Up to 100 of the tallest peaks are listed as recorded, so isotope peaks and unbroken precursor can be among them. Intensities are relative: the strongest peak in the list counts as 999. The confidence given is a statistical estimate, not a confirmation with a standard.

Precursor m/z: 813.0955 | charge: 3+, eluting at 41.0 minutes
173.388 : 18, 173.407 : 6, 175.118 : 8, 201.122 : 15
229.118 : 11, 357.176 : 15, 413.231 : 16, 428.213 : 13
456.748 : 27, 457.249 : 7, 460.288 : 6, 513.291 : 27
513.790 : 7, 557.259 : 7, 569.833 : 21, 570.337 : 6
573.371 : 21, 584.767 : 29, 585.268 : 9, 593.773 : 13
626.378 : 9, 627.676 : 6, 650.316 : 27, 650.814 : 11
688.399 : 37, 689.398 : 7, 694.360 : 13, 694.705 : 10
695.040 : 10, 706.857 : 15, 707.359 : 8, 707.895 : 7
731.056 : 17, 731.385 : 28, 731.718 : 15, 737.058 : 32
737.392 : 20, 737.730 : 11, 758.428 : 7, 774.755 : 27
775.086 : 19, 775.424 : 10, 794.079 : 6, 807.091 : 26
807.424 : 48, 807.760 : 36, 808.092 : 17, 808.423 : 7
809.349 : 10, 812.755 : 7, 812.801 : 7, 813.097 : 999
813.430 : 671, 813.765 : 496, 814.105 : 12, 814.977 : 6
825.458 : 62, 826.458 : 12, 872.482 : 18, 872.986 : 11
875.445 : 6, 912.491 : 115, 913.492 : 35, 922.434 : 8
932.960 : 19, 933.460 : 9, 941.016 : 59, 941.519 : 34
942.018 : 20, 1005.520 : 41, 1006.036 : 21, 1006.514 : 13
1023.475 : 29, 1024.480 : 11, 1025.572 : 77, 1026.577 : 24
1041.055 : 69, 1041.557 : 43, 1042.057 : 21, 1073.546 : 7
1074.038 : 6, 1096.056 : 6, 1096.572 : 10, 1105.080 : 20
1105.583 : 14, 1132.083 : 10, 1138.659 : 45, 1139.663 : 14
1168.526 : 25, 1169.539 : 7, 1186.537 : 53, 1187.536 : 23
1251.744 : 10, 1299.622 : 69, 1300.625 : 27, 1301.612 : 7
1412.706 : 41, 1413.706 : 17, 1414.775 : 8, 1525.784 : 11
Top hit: DLQAEHDLTYIIISHDLSVVR (0.99)
Formula: C108H173N29O35
Precursor mass error: -0.1 ppm
Matched intensity: 94%
Backbone bonds with an ion: 18 of 20
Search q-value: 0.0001
Species: Ferrimicrobium acidiphilum
Order taken from the database: S18-V20
Fragment assignments: p 3+ = 813.10 | p 3+ isotope = 813.43 | p 3+ 2nd isotope = 813.77 | y8 = 912.49 | y9 = 1025.57 | y18 2+ = 1041.06 | b11 = 1299.62 | y7 = 825.46 | y16 2+ = 941.02 | b10 = 1186.54 | p-NH3 3+ = 807.42 | y10 = 1138.66 | y18 2+ isotope = 1041.56 | b12 = 1412.71 | y6 = 688.40 | p-NH3 3+ isotope = 807.76 | y8 isotope = 913.49 | y16 2+ isotope = 941.52 | y19 3+ = 737.06 | b9 = 1023.48 | b10-H2O 2+ = 584.77 | y20 3+ = 774.76 | y8 2+ = 456.75 | b11 isotope = 1300.63 | y9 2+ = 513.29 | b11 2+ = 650.32 | p-H2O 3+ = 807.09 | b10-H2O = 1168.53 | y9 isotope = 1026.58 | b10 isotope = 1187.54 | y18 2+ 2nd isotope = 1042.06 | y5 = 573.37 | y10 2+ = 569.83 | y16 2+ 2nd isotope = 942.02 | y19 3+ isotope = 737.39 | y19 2+ = 1105.08 | b16 2+ = 932.96 | y20 3+ isotope = 775.09 | y15 2+ = 872.48 | p-NH3 3+ 2nd isotope = 808.09 | b12 isotope = 1413.71 | y7 2+ = 413.23 | a2 = 201.12 | b3 = 357.18 | b12 2+ = 706.86 | y19 2+ isotope = 1105.58 | y10 isotope = 1139.66 | b10 2+ = 593.77 | b4 = 428.21 | p 3+ 3rd isotope = 814.11 | y7 isotope = 826.46 | b2 = 229.12 | b13 = 1525.78 | b11 2+ isotope = 650.81 | y15 2+ isotope = 872.99 | b9 isotope = 1024.48 | y19 3+ 2nd isotope = 737.73 | y20 3+ 2nd isotope = 775.42 | y11 = 1251.74 | b20 2+ = 1132.08 | y19-NH3 2+ = 1096.57 | b7 = 809.35 | b16 2+ isotope = 933.46 | b10-H2O 2+ isotope = 585.27 | y11 2+ = 626.38 | b8 = 922.43 | b12 2+ isotope = 707.36 | y1 = 175.12 | y6 isotope = 689.40 | p-NH3 3+ 3rd isotope = 808.42 | y9 2+ isotope = 513.79 | b5 = 557.26 | y8 2+ isotope = 457.25 | b10-H2O isotope = 1169.54 | b19-H2O 2+ = 1073.55 | y13 2+ = 758.43 | b15 2+ = 875.45 | y10 2+ isotope = 570.34 | y4 = 460.29 | y14 2+ = 814.98

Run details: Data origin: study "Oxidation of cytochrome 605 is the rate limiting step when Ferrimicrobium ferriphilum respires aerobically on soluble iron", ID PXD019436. Sample from Ferrimicrobium acidiphilum DSM 19497. Proteins were subjected to digestion with trypsin. The mass spectrometer used was Orbitrap Fusion, with HCD as the fragmentation method.